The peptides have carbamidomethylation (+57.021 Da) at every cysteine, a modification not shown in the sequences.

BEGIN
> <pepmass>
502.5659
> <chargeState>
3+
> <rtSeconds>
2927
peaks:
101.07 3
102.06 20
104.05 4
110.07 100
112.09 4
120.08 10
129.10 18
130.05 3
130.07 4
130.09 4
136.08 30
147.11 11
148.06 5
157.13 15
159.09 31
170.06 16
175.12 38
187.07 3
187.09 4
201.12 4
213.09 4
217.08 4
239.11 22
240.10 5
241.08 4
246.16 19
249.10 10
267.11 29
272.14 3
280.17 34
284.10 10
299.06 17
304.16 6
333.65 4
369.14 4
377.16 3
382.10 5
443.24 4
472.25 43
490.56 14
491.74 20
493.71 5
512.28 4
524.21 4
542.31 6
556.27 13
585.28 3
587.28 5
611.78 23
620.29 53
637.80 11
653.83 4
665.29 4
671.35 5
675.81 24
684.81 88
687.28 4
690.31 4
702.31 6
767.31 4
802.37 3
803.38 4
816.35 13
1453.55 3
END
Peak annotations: 175.12 y1 +R, 304.16 y2 +E, 280.17 y4++ +VR, 491.74 y7++ +YME, 556.27 y8++ +E, 620.29 y9++ +Q, 684.81 y10++ +E, 267.11 b2 +HE, 524.21 b4 +QE, 687.28 b5 +Y, 443.24 y3-NH3, 542.31 y4-NH3, 671.35 y5-NH3, 611.78 y9-NH3++, 675.81 y10-H2O++, 249.10 b2-H2O, 377.16 b3-H2O, 239.11 a2, 101.07 imm Q, 102.06 imm E, 104.05 imm M, 110.07 imm H, 112.09 imm R-NH3, 136.08 imm Y
Rank 1: HEQEYMEVRER
Reliability: 99%
PTMs: none | Monoisotopic mass: 1504.6729 Da | Precursor mass error: +2.0 ppm | Intensity explained: 62% | Species: Homo sapiens | Measured neutral mass: 1504.676 Da | Order not fixed by the main ion series: M6-E7, V8-R9
Another precursor seems to contribute: WNDDPEAR (2+), giving 246.16 y2, 472.25 y4, 587.28 y5, 702.31 y6, 816.35 y7

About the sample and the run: Sample species: Homo sapiens. The sample: material: colorectal tissue, microdissected cells (FFPE); clinical group: adenoma. Proteins were proteolysed with trypsin. Ions fragmented via HCD.